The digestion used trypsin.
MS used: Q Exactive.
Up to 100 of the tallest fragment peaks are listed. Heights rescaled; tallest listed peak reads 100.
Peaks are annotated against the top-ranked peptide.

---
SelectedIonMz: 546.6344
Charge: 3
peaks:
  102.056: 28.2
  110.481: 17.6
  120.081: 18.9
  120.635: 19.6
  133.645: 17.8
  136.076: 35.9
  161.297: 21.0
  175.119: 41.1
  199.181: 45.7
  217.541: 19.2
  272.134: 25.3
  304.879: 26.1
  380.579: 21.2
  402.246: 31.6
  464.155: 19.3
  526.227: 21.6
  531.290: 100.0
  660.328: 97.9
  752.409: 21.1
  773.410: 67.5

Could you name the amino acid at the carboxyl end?
Residue: arginine (R).

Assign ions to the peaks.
{"immonium E": 102.056, "immonium F": 120.081, "immonium Y": 136.076, "y1": 175.119, "y2-NH3": 272.134, "y3": 402.246, "b4": 526.227, "y4": 531.290, "y5": 660.328, "b6": 752.409, "y6": 773.410}

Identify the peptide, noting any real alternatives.
YTNFILIIEEINR
Assignment confidence: 99%